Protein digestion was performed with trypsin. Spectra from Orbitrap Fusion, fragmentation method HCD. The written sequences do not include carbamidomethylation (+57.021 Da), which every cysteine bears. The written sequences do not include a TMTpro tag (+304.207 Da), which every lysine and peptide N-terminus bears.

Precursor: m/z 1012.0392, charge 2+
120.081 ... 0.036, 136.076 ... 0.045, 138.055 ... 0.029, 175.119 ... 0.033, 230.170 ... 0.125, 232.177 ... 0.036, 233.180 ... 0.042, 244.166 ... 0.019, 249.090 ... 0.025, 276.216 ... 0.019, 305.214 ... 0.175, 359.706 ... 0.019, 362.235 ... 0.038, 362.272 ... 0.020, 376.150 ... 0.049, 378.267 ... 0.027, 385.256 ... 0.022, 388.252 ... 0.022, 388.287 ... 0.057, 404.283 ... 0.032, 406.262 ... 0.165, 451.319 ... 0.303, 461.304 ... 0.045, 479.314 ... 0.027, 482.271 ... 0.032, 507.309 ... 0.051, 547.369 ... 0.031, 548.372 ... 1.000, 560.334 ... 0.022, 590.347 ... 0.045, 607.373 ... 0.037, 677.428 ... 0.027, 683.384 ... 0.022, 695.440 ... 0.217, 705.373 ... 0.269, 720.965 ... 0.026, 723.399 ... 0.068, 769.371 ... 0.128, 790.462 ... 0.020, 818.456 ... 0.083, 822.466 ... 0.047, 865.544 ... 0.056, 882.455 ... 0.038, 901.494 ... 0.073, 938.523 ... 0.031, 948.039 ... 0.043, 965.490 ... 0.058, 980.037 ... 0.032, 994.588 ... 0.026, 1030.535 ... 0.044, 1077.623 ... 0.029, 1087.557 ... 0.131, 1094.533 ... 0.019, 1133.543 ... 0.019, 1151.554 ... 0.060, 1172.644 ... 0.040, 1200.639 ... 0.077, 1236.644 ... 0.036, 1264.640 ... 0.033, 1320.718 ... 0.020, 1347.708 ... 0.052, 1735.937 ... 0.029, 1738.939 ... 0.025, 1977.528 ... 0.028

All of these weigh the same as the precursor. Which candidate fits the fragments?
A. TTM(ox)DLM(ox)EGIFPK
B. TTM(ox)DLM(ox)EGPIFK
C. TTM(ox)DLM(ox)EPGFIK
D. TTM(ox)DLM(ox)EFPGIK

TTM(ox)DLM(ox)EGIFPK, labeled A.

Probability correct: 99%
Identified fragments:
y2 548.372
y1 451.319
b4-CH4SO 705.373
y3 695.440
intact tag 305.214
b1 406.262
b4 769.371
b5-CH4SO 818.456
b8-CH4SO 1151.554
b6-CH4SO 965.490
y5 865.544
b2 507.309
internal-M(ox)DL 376.150
b3-CH4SO 590.347
b5 882.455
immonium F 120.081
b9-CH4SO 1264.640
parent-CH4SO++ 980.037
y7-CH4SO 1077.623
a2 479.314
a1 378.267
y3-H2O 677.428
y6 994.588
internal-TM(ox) 249.090
b7-CH4SO 1094.533